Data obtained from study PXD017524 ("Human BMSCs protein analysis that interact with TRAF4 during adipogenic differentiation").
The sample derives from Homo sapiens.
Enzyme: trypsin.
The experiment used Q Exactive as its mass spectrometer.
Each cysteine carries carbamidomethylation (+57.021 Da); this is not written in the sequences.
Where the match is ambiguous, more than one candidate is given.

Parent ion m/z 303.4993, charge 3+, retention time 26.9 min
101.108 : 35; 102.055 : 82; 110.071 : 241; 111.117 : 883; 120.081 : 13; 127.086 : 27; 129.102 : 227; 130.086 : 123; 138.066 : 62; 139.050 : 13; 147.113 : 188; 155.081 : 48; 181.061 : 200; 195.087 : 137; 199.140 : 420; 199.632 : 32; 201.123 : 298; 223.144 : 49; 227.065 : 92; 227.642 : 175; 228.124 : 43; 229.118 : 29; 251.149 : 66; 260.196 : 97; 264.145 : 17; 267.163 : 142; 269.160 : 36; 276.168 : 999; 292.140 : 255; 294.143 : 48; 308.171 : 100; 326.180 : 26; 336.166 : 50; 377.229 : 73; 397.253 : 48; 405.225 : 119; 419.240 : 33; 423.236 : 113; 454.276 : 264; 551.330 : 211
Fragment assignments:
147.113 → y1 +K
260.196 → y2 +L
397.253 → y3 +H
454.276 → y4 +G
227.642 → y4^2
551.330 → y5 +P
276.168 → y5^2
129.102 → y1-H2O
130.086 → y1-NH3
227.065 → b2-H2O
102.055 → a1
127.086 → internal PG-CO
155.081 → internal PG
195.087 → internal GH
201.123 → internal DL-CO
229.118 → internal DL
251.149 → internal HL
292.140 → internal PGH
308.171 → internal GHL
405.225 → internal LPGH
101.108 → imm(K)
110.071 → imm(H)
Assignment: EDLPGHLK
Assignment confidence: 99%
Chemical formula: C40H65N11O13
Theoretical neutral mass: 907.4763 Da
Share of listed intensity explained: 63%
Source protein: TNF receptor-associated factor 4 (TRAF4, Q9BUZ4)
Precursor neutral mass: 907.476 Da